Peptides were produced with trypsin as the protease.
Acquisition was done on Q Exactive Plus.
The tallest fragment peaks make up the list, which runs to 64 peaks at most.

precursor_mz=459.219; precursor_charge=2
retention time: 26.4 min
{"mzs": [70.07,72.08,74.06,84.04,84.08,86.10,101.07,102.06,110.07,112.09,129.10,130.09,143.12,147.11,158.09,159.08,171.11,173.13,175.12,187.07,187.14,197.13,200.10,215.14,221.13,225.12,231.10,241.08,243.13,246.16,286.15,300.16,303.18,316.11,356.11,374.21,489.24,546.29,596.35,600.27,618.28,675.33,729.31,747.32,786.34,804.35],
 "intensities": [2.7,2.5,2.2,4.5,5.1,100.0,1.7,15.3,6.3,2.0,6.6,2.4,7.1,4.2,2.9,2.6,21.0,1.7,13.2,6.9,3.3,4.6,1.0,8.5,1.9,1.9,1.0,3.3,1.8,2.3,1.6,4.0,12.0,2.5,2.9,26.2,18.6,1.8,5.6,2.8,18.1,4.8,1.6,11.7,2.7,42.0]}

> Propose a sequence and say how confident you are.
LGEEDAGAR
Certainty: secure, 99%

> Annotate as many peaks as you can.
y1 = 175.12, y2 = 246.16, y3 = 303.18, y4 = 374.21, y5 = 489.24, y6 = 618.28, y7 = 747.32, y8 = 804.35, b2 = 171.11, b3 = 300.16, y1-NH3 = 158.09, y3-NH3 = 286.15, y6-H2O = 600.27, y7-H2O = 729.31, y8-H2O = 786.34, a2 = 143.12, int(GE-CO) = 159.08, int(GE) = 187.07, int(AGA) = 200.10, int(GEE) = 316.11, E-H2O immonium = 84.04, L/I immonium = 86.10, E immonium = 102.06, R-NH3 immonium = 112.09